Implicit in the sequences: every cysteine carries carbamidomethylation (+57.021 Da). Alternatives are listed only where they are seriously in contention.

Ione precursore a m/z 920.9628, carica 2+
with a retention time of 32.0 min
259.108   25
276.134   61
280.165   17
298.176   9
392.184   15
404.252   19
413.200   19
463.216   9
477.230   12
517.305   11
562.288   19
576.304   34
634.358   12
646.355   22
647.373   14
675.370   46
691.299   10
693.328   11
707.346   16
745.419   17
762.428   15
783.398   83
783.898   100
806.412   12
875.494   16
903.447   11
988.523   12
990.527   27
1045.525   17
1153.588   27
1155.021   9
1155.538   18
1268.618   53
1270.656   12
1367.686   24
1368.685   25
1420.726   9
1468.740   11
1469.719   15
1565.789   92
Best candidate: FQPTVDYDIQMVSGIK (99%)
Modified residues: none
Formula: C83H129N19O26S
Precursor error: +1.8 ppm
Explained intensity: 65%
Cleavages seen: 9 of 15
Protein match: TIGR00266 family protein (MXAN_0412, Q1DF90)
Protein's organism: Myxococcus xanthus
Observed mass: 1839.911 Da
Residues whose order the peaks leave open: F1-Q2, I9-Q10, M11-V12, S13-K16
Matched peaks: 404.252 (y4+), 634.358 (y6+), 875.494 (y8+), 990.527 (y9+), 1153.588 (y10+), 1268.618 (y11+), 1367.686 (y12+), 1468.740 (y13+), 1565.789 (y14+), 783.398 (y14++), 276.134 (b2+), 259.108 (b2-NH3+), 280.165 (PTV-H2O internal), 298.176 (PTV internal), 392.184 (YDI internal), 413.200 (PTVD internal), 783.898 (y14++ 13C), 1368.685 (y12+ 13C)

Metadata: The sample was taken from Myxococcus xanthus DK 1622. Sample details: strain: DK1622 background; material: cells. Proteins were cut into peptides with trypsin. Fragment spectra were generated by HCD and measured on Orbitrap Exploris 480.